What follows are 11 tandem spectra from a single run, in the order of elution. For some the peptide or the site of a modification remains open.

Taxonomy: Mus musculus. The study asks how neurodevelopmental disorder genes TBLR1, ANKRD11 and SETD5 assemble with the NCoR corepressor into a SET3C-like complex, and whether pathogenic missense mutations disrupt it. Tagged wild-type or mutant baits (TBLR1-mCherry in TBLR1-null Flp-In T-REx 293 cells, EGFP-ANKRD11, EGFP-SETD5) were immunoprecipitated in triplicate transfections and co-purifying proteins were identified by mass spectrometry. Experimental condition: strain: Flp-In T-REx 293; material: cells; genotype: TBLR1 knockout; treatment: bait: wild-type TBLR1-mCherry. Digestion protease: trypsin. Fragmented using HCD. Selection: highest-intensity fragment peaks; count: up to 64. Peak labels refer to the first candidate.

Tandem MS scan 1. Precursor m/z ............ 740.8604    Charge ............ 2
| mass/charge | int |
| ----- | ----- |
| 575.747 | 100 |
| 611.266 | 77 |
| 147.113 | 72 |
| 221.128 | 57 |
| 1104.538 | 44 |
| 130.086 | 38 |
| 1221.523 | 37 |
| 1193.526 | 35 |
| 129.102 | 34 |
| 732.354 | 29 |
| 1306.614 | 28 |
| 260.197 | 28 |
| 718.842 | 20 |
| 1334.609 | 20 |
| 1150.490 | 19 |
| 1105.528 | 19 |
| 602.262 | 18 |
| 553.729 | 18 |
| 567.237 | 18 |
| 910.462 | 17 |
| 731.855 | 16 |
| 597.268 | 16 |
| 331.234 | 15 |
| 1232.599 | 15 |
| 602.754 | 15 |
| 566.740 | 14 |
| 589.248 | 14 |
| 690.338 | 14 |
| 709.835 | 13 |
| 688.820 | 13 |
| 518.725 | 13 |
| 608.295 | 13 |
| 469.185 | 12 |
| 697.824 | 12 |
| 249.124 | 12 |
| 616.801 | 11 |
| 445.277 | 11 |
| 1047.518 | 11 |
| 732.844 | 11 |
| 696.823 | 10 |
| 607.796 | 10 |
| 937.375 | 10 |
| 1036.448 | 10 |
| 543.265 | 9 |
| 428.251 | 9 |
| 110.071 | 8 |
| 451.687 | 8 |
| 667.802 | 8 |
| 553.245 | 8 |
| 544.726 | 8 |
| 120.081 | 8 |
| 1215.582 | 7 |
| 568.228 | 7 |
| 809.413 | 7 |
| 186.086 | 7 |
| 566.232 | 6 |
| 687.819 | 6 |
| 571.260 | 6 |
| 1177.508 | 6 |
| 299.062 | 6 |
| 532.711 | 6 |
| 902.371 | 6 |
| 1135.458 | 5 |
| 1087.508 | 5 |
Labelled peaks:
y1 +K	147.113
y2 +I	260.197
y3 +A	331.234
y4 +N	445.277
y7 +NE[+21.9819]V	809.413
y8 +T	910.462
y9 +H	1047.518
y10 +G	1104.538
y11 +Q	1232.599
y11++	616.801
y12++ +F	690.338
b2 +TF	249.124
b5 +QGH	571.260
b8 +TNE[+21.9819]	937.375
b9 +V	1036.448
b9++	518.725
b10 +N	1150.490
b10++	575.747
b11 +A	1221.523
b11++	611.266
b12 +I	1334.609
b12++	667.802
y1-H2O	129.102
y1-NH3	130.086
y4-NH3	428.251
y10-NH3	1087.508
y11-NH3	1215.582
y11-H2O++	607.796
y11-NH3++	608.295
b5-H2O	553.245
b10-H2O++	566.740
b10-NH3++	567.237
b11-H2O++	602.262
b11-NH3++	602.754
a2	221.128
a5	543.265
a11	1193.526
a12	1306.614
prec-H2O++	731.855
prec-NH3++	732.354
QG internal	186.086
imm. H	110.071
imm. F	120.081
Best match: TFQGHTNEVNAIK + a sodium ion in place of a proton (+21.982 Da) (site open)
Posterior probability: 0.90
Other contenders: none
Observed mass: 1479.706 Da

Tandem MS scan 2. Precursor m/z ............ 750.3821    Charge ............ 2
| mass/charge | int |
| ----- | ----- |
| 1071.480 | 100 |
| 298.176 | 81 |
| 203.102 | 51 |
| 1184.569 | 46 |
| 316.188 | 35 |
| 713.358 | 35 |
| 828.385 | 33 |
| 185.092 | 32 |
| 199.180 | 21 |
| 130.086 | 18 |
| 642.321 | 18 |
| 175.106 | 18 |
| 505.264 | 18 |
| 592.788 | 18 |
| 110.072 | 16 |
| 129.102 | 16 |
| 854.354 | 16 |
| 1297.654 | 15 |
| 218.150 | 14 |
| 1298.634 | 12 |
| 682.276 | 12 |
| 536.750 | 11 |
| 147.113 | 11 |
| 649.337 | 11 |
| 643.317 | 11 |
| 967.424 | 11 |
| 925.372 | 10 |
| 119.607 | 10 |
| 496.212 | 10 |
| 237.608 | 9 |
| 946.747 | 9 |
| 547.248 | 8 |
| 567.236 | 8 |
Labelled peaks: none
Best match: unidentified
Observed mass: 1498.750 Da

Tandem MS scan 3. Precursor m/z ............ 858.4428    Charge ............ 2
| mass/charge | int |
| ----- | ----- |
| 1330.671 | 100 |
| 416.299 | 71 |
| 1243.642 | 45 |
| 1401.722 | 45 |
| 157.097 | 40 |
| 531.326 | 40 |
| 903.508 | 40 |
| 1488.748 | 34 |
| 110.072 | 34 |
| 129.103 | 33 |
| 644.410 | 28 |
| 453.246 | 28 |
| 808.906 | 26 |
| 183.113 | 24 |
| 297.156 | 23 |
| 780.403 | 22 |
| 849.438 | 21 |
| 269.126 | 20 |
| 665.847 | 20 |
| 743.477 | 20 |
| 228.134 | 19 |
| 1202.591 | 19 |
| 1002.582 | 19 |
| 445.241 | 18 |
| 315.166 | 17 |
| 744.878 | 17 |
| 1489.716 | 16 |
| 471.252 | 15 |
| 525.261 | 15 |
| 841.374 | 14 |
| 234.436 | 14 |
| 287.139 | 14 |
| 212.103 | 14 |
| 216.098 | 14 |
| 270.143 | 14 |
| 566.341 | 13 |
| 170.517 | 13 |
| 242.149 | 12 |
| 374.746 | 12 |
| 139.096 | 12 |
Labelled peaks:
y3 +LRK	416.299
y4 +D	531.326
y5 +L	644.410
y6 +V	743.477
y7 +C[+57.0215]	903.508
y8 +V	1002.582
y11 +D[-18.0106]GS	1243.642
y12 +S	1330.671
y12++	665.847
y13 +A	1401.722
y14 +S	1488.748
y14++	744.878
y15++ +A	780.403
y16++ +G	808.906
b2 +VG	157.097
b3 +A	228.134
b4 +S	315.166
b4-H2O	297.156
a2	129.103
prec-H2O++	849.438
GAS internal	216.098
Best match: VGASASD[-18.0106]GSVC[+57.0215]VLDLRK
Posterior probability: 0.55
Other contenders: VGASASDGS[-18.0106]VC[+57.0215]VLDLRK, 0.30
Observed mass: 1714.871 Da

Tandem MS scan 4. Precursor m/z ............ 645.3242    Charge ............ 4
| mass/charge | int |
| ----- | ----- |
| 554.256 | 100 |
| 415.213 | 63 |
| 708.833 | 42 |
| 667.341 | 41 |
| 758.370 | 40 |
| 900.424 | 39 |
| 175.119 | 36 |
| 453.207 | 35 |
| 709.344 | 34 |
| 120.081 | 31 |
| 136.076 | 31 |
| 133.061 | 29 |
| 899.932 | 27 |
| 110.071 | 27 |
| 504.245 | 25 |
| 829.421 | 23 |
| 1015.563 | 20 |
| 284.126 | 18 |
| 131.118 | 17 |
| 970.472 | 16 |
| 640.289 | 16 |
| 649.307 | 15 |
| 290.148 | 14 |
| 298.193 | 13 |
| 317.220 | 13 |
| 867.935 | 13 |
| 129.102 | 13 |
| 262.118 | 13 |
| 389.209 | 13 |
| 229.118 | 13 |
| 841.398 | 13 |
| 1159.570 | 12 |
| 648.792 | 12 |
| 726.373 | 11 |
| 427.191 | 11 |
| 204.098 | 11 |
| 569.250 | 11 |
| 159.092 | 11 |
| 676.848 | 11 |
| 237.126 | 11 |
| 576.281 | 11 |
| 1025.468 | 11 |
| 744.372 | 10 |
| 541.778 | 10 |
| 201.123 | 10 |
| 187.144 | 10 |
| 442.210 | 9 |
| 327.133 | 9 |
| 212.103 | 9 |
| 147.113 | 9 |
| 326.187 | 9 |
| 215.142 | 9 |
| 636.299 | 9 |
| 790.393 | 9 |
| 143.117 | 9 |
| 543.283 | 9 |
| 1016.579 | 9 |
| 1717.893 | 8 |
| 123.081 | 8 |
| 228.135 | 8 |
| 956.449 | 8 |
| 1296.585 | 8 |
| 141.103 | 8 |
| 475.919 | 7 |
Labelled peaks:
y1 +R	175.119
y2 +D	290.148
y3 +Y	453.207
y4 +T	554.256
y5 +L	667.341
b4	569.250
b5 +A	640.289
b12++	708.833
b13++ +V	758.370
b16++ +PAD	899.932
PAD internal	284.126
imm. H	110.071
imm. Y	136.076
Best match: [+57.0215]-M[+15.9949]LNHAPSVQIHDVPADLLTYDR
Posterior probability: 0.65
Other contenders: M[+15.9949]LNH[+57.0215]APSVQIHDVPADLLTYDR, 0.05
Observed mass: 2577.268 Da

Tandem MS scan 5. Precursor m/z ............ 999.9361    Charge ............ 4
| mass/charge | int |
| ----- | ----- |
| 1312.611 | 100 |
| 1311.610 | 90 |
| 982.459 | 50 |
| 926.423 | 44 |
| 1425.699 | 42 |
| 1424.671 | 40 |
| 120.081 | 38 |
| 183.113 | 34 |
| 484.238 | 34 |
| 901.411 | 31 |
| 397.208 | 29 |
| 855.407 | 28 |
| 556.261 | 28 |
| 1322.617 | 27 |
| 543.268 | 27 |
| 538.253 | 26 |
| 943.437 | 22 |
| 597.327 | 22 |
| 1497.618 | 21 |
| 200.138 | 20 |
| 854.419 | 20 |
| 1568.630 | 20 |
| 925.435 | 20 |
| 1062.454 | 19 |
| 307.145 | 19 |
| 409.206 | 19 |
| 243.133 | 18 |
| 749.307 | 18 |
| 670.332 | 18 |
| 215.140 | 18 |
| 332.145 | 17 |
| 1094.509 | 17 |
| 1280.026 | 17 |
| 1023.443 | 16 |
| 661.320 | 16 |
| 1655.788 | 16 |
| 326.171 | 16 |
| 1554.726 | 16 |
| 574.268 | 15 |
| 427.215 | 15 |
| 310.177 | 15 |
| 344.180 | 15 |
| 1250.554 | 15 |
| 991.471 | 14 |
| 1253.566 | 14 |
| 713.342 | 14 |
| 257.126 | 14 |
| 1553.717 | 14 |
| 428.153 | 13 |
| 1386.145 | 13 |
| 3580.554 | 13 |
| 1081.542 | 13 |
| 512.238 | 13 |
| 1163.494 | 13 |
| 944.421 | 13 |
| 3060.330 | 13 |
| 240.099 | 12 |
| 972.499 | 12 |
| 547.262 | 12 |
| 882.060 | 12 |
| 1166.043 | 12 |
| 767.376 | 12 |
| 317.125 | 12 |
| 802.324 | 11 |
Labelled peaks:
y2 +C[+57.0215]K	307.145
y4 +HV	543.268
y8	1062.454
y9 +T	1163.494
y10 +S	1250.554
y12 +SC[+57.0215]	1497.618
y12++	749.307
y13 +A	1568.630
y21++	1280.026
b2 +QQ	257.126
b8	943.437
b10++ +PA	556.261
b12++ +LD	670.332
b2-NH3	240.099
b6-H2O	767.376
b8-H2O	925.435
b8-NH3	926.423
b9-NH3++	512.238
b10-NH3	1094.509
b10-H2O++	547.262
b12-NH3	1322.617
b12-H2O++	661.320
PALD internal	397.208
imm. F	120.081
Best match: QQFPFHSAPALDVD[-18.0106]W[+15.9949]QSNNTFASC[+57.0215]STDMC[+57.0215]IHVC[+57.0215]K
Posterior probability: 0.40
Other contenders: none
Observed mass: 3995.715 Da

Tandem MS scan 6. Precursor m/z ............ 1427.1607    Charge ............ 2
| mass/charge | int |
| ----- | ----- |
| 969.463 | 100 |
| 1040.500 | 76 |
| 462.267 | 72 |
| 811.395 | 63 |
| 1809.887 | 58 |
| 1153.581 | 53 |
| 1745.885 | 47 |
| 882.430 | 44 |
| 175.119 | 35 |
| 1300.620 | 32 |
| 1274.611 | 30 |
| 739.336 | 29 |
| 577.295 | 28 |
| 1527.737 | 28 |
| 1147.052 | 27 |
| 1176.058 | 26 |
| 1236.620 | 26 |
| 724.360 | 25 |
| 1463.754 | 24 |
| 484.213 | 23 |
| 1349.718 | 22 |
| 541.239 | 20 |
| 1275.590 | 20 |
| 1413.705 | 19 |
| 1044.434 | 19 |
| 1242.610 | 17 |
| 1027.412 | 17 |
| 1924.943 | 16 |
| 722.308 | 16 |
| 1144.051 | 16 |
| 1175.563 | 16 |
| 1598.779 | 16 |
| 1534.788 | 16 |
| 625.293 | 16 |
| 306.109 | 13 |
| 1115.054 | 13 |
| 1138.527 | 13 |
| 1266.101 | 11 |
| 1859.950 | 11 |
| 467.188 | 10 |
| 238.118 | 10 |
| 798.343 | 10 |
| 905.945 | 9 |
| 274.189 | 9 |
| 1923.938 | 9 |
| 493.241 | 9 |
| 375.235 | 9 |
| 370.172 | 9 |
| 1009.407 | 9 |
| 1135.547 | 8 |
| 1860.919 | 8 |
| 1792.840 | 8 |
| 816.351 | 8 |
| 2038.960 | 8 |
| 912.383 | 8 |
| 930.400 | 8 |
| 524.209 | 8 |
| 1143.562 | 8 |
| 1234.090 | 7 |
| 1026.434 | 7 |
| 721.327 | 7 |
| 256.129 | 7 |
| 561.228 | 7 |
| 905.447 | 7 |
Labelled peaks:
y1 +R	175.119
y2 +V	274.189
y3 +T	375.235
y4 +S	462.267
y5 +D	577.295
y6 +F	724.360
y7 +S	811.395
y8 +A	882.430
y9 +S	969.463
y10 +A	1040.500
y11 +L	1153.581
y12 +M[+15.9949]	1300.620
y13 +L	1413.705
y14 +N	1527.737
y15 +A	1598.779
y17 +PN	1809.887
y17++	905.447
y18 +N	1923.938
y22++	1147.052
y23++ +G	1175.563
y25++ +PT	1274.611
b2 +W[+31.9898]S	306.109
b5 +PTG	561.228
b8 +PGT	816.351
b9 +N	930.400
b10 +N	1044.434
y12-CH4SO	1236.620
y14-CH4SO	1463.754
y15-CH4SO	1534.788
y17-CH4SO	1745.885
y17-NH3	1792.840
y22-CH4SO++	1115.054
y22-NH3++	1138.527
y23-CH4SO++	1143.562
y25-CH4SO++	1242.610
y25-NH3++	1266.101
b8-H2O	798.343
b9-H2O	912.383
b10-H2O	1026.434
b10-NH3	1027.412
PTG-H2O internal	238.118
PTG internal	256.129
PGTN internal	370.172
PGTNN internal	484.213
y17++ M+1	905.945
y23++ M+1	1176.058
y18 M+1	1924.943
Best match: W[+31.9898]SPTGPGTNNPNANLM[+15.9949]LASASFDSTVR
Posterior probability: 0.85
Other contenders: none
Modifications: dioxidation on W1 and oxidation on M16 | Formula: C120H185N35O44S | Source protein: F-box-like/WD repeat-containing protein TBL1XR1 (Tbl1xr1, Q8BHJ5) | Residues: 399-425 | Observed mass: 2852.307 Da

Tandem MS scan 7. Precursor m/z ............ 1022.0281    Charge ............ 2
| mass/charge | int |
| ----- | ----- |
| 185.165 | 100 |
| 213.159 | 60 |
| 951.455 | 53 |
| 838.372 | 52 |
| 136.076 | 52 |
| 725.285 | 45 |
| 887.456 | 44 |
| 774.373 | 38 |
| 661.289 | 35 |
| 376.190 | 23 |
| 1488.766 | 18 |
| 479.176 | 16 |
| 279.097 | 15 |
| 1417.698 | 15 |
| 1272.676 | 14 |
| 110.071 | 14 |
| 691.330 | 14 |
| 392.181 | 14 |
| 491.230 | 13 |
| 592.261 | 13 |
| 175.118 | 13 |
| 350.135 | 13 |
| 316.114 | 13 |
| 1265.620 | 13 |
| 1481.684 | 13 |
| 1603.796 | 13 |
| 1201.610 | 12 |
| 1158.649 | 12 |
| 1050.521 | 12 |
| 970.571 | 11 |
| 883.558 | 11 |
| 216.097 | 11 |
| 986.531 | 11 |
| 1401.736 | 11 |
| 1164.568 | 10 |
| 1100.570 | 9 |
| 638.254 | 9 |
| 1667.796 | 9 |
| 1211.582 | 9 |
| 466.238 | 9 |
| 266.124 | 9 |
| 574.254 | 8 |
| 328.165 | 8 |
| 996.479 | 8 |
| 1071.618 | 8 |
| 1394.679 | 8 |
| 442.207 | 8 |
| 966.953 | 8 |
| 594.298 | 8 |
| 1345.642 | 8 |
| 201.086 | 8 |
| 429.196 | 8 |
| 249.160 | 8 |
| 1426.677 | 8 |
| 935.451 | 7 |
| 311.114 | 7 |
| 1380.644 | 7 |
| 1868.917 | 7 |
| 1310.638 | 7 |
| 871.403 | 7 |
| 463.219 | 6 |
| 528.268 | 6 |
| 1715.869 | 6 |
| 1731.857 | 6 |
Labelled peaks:
y1 +R	175.118
y9	970.571
y10 +T	1071.618
y11 +S	1158.649
y12 +N	1272.676
y13 +E	1401.736
y14 +S	1488.766
y16 +NL	1715.869
b2 +[+27.9949]-IW	328.165
b3 +N	442.207
b17	1868.917
Best match: [+27.9949]-IWNLSENSTSGPTQLVLR
Posterior probability: 0.35
Other contenders: none
Observed mass: 2042.042 Da

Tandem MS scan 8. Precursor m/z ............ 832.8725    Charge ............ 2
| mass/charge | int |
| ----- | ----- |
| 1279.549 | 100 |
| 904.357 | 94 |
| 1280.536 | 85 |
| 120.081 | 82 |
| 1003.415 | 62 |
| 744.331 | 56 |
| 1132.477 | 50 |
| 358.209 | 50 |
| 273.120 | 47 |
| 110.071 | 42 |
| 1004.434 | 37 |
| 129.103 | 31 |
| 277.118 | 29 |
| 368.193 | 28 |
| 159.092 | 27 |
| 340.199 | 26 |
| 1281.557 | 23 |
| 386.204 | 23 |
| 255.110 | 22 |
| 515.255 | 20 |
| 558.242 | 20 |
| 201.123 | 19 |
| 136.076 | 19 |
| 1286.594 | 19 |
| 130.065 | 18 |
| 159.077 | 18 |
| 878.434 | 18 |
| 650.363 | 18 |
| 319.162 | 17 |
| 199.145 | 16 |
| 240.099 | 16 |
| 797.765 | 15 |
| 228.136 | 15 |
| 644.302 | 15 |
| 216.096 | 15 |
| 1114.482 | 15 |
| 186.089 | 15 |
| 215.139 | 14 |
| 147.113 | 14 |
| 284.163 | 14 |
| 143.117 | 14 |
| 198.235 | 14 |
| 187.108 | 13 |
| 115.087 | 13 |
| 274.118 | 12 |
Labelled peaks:
y1 +K	147.113
y3 +GD	319.162
y7	744.331
y8 +C[+57.0215]	904.357
y9 +V	1003.415
y10 +E	1132.477
y11 +F	1279.549
b2 +GT	159.077
b3 +G	216.096
b4 +G	273.120
b5 +I	386.204
y1-H2O	129.103
y10-H2O	1114.482
b4-H2O	255.110
b5-H2O	368.193
b6-H2O	515.255
b7-H2O	644.302
a5	358.209
GGI internal	228.136
N[-17.0265]AA internal	240.099
FE internal	277.118
imm. F	120.081
imm. W	159.092
Best match: GTGGIFEVC[+57.0215]WN[-17.0265]AAGDK
Posterior probability: 0.70
Other contenders: none
Observed mass: 1663.730 Da

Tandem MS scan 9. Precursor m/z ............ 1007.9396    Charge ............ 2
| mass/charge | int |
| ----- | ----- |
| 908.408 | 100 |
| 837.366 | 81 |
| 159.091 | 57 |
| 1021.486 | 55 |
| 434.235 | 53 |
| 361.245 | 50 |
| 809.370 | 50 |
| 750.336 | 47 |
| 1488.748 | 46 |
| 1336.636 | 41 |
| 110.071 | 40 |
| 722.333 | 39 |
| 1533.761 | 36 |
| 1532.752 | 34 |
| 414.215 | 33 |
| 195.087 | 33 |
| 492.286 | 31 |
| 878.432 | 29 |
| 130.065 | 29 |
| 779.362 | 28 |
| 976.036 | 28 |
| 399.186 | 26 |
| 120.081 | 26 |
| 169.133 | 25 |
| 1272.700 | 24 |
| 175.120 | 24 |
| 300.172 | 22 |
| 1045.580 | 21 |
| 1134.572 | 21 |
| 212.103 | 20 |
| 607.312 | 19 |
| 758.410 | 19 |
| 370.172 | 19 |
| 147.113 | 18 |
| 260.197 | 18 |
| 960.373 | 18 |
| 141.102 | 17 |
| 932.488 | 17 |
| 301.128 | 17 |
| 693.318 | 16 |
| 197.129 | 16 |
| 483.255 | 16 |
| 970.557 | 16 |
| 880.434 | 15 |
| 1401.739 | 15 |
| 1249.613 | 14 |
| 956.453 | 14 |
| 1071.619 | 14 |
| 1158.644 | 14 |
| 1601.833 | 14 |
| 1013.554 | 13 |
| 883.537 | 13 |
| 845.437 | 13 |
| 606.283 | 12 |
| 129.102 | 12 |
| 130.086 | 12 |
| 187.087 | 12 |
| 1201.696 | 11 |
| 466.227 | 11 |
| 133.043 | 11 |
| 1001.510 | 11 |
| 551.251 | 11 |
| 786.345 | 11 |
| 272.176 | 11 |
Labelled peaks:
y1 +K	147.113
y2 +L	260.197
y3 +T	361.245
y4 +M	492.286
y5 +D	607.312
y6 +D	722.333
y7 +S	809.370
y8 +C[+47.9847]	960.373
y1-H2O	129.102
y1-NH3	130.086
imm. W	159.091
Best match: WDPTGNLLASC[+47.9847]SDDMTLK
Posterior probability: 0.40
Other contenders: none
Observed mass: 2013.865 Da

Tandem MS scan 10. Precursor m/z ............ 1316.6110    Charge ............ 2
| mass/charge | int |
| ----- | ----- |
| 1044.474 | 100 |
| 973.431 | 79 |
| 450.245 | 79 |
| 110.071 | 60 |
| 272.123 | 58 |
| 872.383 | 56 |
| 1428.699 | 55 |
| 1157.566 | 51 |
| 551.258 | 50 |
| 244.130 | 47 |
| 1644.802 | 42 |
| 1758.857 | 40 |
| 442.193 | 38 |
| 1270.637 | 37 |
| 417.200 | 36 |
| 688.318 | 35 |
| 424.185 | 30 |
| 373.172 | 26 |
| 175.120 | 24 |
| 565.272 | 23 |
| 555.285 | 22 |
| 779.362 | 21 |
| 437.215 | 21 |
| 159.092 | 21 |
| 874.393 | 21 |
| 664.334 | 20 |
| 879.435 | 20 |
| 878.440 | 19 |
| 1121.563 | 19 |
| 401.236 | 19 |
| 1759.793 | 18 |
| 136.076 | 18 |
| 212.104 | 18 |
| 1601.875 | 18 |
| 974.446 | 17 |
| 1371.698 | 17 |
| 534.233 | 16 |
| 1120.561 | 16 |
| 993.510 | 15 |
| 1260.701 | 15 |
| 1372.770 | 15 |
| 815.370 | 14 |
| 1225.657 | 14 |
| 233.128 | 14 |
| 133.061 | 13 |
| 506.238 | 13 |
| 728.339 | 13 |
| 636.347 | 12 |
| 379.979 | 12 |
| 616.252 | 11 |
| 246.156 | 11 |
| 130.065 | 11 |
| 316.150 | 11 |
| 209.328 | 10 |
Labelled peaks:
y1 +R	175.120
y2 +A	246.156
y4 +GF	450.245
y5 +D	565.272
y6 +Y	728.339
y7 +S	815.370
y8 +G	872.383
y9 +T	973.431
y10 +A	1044.474
y11 +L	1157.566
y12 +L	1270.637
y13 +T	1371.698
y14 +G	1428.699
y16 +SE	1644.802
y17 +N	1758.857
b2 +[+57.0215]-DV	272.123
b3 +T	373.172
b6 +SLD	688.318
b7 +W	874.393
b4-H2O	442.193
b5-H2O	555.285
a2	244.130
SLD internal	316.150
VTSL internal	401.236
TSLD internal	417.200
imm. Y	136.076
imm. W	159.092
Best match: [+57.0215]-DVTSLDWNSEGTLLATGSYDGFAR
Posterior probability: 0.65
Other contenders: D[+57.0215]VTSLDWNSEGTLLATGSYDGFAR, 0.05
Observed mass: 2631.207 Da

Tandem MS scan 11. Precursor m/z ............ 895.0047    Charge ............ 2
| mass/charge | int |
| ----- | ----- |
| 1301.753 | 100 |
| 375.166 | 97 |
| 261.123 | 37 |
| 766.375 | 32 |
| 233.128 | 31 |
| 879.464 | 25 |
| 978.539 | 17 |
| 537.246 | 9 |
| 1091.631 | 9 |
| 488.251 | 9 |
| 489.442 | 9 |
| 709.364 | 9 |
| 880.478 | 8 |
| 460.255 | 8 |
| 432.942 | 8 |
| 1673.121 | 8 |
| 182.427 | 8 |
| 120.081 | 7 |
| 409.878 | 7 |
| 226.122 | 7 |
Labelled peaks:
y7	709.364
y8 +G	766.375
y9 +L	879.464
y10 +V	978.539
y11 +L	1091.631
y13 +PL	1301.753
b2 +[+26.0157]-SF	261.123
b3 +N	375.166
b4 +I	488.251
a2	233.128
a4	460.255
imm. F	120.081
Best match: [+26.0157]-SFNIPLLVLGGGGYTVR
Posterior probability: 0.80
Other contenders: none
Observed mass: 1787.995 Da